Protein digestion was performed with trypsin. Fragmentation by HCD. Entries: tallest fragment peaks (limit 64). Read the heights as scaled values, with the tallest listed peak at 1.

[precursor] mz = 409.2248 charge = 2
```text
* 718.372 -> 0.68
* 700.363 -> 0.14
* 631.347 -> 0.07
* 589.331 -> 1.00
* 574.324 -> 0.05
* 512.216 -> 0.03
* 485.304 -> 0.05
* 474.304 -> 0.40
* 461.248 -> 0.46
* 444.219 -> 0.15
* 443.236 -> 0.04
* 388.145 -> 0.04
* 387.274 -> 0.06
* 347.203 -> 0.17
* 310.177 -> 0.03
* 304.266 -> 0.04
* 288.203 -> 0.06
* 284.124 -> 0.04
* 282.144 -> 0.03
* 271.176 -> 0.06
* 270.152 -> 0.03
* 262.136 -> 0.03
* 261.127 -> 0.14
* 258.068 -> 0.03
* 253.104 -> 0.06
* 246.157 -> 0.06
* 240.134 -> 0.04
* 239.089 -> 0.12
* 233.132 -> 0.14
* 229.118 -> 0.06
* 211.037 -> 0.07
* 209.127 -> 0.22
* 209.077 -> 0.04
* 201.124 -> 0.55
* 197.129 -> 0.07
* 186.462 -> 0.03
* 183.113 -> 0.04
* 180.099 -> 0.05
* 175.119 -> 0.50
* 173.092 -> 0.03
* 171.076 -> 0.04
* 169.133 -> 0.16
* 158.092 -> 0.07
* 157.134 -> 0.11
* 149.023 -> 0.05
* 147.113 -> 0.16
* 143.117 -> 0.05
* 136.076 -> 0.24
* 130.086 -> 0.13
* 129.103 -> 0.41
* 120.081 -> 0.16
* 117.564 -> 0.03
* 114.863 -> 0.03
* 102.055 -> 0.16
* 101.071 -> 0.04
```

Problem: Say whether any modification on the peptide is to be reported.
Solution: No reportable modification.

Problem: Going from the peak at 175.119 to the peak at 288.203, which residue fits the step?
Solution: The match is leucine or isoleucine (L/I): gap 113.084, residue mass 113.084.

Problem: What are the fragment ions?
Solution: 102.055 = Imm-E | 158.092 = y1-NH3 | 175.119 = y1 | 201.124 = a2 | 229.118 = b2 | 271.176 = y2-NH3 | 288.203 = y2 | 387.274 = y3 | 474.304 = y4 | 589.331 = y5 | 700.363 = y6-H2O | 718.372 = y6

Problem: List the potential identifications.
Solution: VEDSVLR [0.99]

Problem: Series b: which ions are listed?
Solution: b2.

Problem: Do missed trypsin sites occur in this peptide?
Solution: The peptide contains none.

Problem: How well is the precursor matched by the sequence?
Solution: A theoretical m/z of 409.2243 puts the error at +1.1 ppm.